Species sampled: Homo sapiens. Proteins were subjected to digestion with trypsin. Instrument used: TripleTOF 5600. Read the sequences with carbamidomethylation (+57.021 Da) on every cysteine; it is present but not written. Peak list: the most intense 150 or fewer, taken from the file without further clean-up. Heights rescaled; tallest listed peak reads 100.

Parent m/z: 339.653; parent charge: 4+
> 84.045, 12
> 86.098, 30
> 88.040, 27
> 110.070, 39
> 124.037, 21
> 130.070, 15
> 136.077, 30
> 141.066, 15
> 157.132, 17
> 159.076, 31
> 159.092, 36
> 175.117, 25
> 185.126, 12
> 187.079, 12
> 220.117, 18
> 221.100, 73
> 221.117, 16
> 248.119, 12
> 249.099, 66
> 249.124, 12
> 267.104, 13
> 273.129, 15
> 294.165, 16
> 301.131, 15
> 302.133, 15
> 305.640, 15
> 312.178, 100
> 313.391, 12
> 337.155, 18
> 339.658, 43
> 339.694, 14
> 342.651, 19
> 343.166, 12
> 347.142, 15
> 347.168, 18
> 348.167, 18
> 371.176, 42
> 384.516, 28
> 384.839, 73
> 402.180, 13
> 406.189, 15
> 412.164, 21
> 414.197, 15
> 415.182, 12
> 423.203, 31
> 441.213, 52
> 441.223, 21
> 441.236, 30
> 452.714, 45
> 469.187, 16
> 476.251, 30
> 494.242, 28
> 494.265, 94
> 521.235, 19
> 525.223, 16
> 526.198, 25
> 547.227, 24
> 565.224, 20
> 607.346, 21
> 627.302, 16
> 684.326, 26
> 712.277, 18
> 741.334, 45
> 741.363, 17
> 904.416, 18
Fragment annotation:
- y1 +R, 175.117
- y2 +H, 312.178
- y3 +E, 441.223
- y3++, 221.117
- y4 +W, 627.302
- y5 +G, 684.326
- y6 +G, 741.334
- y6++, 371.176
- y7 +Y, 904.416
- y7++, 452.714
- y8++ +H, 521.235
- y10+++ +AQ, 414.197
- y3-H2O, 423.203
- y4-NH3++, 305.640
- b7-NH3, 712.277
- a1, 88.040
- a2, 159.076
- int GGW, 301.131
- immonium E-H2O, 84.045
- immonium H, 110.070
- immonium Y, 136.077
- immonium W, 159.092
Best candidate: DAQHYGGWEHR 0.99
Modifications: none
Formula: C59H78N20O18
Share of listed intensity explained: 38%
From protein: Neutral alpha-glucosidase AB (GANAB, Q14697)
Residues: 559-569